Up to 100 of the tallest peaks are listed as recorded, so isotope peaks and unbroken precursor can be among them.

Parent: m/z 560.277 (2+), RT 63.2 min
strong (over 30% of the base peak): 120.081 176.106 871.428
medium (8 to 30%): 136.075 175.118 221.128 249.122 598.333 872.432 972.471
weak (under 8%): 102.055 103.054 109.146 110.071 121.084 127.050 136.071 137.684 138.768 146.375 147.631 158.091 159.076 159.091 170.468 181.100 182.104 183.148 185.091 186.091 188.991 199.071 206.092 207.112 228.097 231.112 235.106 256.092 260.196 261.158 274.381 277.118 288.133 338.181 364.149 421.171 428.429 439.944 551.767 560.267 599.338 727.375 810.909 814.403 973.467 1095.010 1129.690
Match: FTGSEFIYR, probability 0.99
PTMs: none | Elemental formula: C53H74N12O15 | Matched intensity: 72% | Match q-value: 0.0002 | Observed mass: 1118.539 Da
Peaks accounted for: 120.081 (immonium F), 871.428 (y7), 221.128 (a2), 175.118 (y1), 872.432 (y7 isotope), 598.333 (y4), 249.122 (b2), 136.075 (immonium Y), 972.471 (y8), 338.181 (y2), 973.467 (y8 isotope), 102.055 (immonium E), 231.112 (b2-H2O), 727.375 (y5), 159.076 (int TG), 121.084 (immonium F isotope), 421.171 (int GSEF), 364.149 (int SEF), 814.403 (y6), 158.091 (y1-NH3), 599.338 (y4 isotope), 277.118 (int EF), 551.767 (parent-NH3++), 288.133 (b3-H2O), 261.158 (int FI)

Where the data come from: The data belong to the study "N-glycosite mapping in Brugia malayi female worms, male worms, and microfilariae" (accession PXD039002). The sample was prepared from Brugia malayi. Conditions of this sample: material: whole worms; time: adult female; treatment: PNGase F deglycosylation in 18O water; extract: total tryptic peptides (no enrichment). Proteolysis was carried out with trypsin. Acquired on Q Exactive with HCD.